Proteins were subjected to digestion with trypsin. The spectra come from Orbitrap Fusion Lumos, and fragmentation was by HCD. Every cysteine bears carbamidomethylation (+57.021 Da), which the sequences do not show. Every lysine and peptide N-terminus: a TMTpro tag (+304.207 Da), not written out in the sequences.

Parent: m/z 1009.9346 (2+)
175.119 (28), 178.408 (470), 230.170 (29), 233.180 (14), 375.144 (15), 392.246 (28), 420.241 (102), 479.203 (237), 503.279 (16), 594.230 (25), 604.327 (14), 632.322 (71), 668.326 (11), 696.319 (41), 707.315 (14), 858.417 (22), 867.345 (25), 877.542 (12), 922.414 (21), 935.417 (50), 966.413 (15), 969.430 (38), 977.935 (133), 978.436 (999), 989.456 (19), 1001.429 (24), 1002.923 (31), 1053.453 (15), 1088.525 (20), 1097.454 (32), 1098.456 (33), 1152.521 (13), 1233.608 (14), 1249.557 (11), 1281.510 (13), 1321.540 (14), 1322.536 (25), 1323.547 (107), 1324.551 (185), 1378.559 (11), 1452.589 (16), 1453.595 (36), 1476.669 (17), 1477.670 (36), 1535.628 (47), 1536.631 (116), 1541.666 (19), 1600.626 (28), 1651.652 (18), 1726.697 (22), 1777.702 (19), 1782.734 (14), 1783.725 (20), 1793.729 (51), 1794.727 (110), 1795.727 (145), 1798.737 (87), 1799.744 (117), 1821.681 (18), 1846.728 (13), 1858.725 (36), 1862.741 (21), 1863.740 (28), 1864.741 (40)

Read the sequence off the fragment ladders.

For the precursor at m/z 1009.9346 in charge state 2+, the neutral mass is 2017.855 Da.

y ladder, starting at 19.018 for water plus a proton, read from the C-terminus:
y1 175.119: +156.101 = R
y 479.203: +304.084 = an unread stretch
y 594.230: +115.027 = D
y 707.315: +113.085 = L/I
y 867.345: +160.030 = C(+57.02)
y 966.413: +99.068 = V
y 1097.454: +131.041 = M
y 1323.547: +226.093 = maybe E + P; order not shown
y 1452.589: +129.042 = E
Between the last y ion and the whole peptide (MH+): 566.27 = maybe D + M(+15.99), or M + M, after taking off the terminal +304.21; order not shown

b ions, from the N-terminus, starting at a proton (1.007):
b1 420.241: +419.234 = D with the terminal +304.21
b3 696.319: +276.078 = maybe E + M(+15.99); order not shown
b5 922.414: +226.095 = maybe E + P; order not shown
b6 1053.453: +131.039 = M
b7 1152.521: +99.068 = V

The complement of y 1452.589 lies 147.04 from b 420.241: M(+15.99)

From these steps alone: DM(ox)E[gap 226.095]MVCLD[gap 304.084]R. Mass does not tell L from I, so L stands for either.

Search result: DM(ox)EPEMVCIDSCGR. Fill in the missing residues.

226.095: PE, 226.095 by calculation
304.084: SC(cam)G, 304.084 by calculation
Peptide mass: 2017.854 Da (calculated).

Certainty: confident
Peak assignments:
175.119,y1
375.144,y3-NH3
392.246,a1
420.241,b1
479.203,y4
503.279,b2-CH4SO
594.230,y5
632.322,b3-CH4SO
668.326,a3
696.319,b3
707.315,y6
858.417,b5-CH4SO
867.345,y7
922.414,b5
966.413,y8
977.935,parent-CH4SO²⁺
989.456,b6-CH4SO
1001.429,parent-NH3²⁺
1053.453,b6
1088.525,b7-CH4SO
1097.454,y9
1098.456,y9+i
1152.521,b7
1323.547,y11
1452.589,y12
1476.669,b10-CH4SO
1535.628,y13-CH4SO